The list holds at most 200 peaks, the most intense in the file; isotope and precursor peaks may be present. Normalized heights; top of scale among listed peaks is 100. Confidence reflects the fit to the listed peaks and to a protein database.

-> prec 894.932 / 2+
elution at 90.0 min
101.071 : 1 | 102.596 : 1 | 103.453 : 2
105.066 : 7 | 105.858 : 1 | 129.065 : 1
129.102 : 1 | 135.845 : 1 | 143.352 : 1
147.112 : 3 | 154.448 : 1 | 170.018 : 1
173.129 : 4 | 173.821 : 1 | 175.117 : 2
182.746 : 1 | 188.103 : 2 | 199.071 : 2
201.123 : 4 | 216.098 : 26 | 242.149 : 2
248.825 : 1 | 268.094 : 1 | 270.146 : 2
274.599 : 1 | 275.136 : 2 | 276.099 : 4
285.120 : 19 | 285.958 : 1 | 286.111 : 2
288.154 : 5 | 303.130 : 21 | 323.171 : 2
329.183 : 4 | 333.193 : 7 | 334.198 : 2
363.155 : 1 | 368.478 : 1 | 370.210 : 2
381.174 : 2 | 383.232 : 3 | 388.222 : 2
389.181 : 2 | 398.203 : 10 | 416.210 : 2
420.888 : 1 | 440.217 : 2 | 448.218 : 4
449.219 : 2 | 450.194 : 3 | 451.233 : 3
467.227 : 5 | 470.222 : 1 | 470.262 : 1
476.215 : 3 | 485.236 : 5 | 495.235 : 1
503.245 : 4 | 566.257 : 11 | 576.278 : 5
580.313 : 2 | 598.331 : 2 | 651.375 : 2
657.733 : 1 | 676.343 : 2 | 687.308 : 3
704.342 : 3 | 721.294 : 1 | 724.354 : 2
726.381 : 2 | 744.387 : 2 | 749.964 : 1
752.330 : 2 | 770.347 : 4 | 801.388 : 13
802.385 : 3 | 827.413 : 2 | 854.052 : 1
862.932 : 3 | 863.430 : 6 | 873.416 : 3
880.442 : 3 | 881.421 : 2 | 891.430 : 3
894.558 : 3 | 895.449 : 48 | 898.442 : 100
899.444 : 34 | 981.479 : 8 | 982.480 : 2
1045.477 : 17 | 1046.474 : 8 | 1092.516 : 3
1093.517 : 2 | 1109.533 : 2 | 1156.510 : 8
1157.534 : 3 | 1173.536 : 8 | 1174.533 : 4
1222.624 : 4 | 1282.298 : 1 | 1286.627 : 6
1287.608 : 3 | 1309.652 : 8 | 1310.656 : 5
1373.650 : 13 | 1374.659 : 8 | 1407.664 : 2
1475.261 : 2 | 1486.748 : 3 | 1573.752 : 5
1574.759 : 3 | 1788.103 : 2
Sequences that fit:
1) SQSLSLQM[Oxidation]PPQQDWK: secure, 99%
Theoretical neutral mass: 1787.8512 Da | Intensity explained: 75% | Backbone bonds with an ion: 13 of 14 | Protein match: AMP deaminase 3 (AMPD3, Q01432) | Residues: 83-97 | Neutral mass: 1787.849 Da | Order not shown by the fragments: S1-Q2
Peak annotations: imm. Q 101.071, y1-H2O 129.102, y1 147.112, internal-SL-CO 173.129, a2 188.103, b2-NH3 199.071, internal-SL 201.123, b2 216.098, internal-LQ 242.149, internal-SLS-H2O 270.146, a3 275.136, internal-QM[Oxidation] 276.099, b3-H2O 285.120, internal-SLS 288.154, b3 303.130, internal-PPQ 323.171, internal-QSL 329.183, y2 333.193, y2 M+1 334.198, a4 388.222, b4-H2O 398.203, b4 416.210, y3 448.218, y3 M+1 449.219, internal-PPQQ 451.233, internal-SLQM[Oxidation] 476.215, b5-H2O 485.236, b5 503.245, internal-PPQQD 566.257, y4 576.278, y5-NH3 687.308, y5 704.342, b7-H2O 726.381, b7 744.387, y6 801.388, y6 M+1 802.385, precursor-CH4SO++ 862.932, a8 863.430, b8-H2O 873.416, y7-NH3 881.421, b8 891.430, y7 898.442, y7 M+1 899.444, y8-CH4SO 981.479, y8-CH4SO M+1 982.480, y8 1045.477, y8 M+1 1046.474, y9-CH4SO 1109.533, y9-NH3 1156.510, y9 1173.536, y9 M+1 1174.533, y10-CH4SO 1222.624, y10 1286.627, y11-CH4SO 1309.652, y11-CH4SO M+1 1310.656, y11 1373.650, y11 M+1 1374.659, y12 1486.748, y13 1573.752, y13 M+1 1574.759

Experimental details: Biological source: Homo sapiens. The proteins were cleaved with trypsin. Precursor fragmentation: HCD.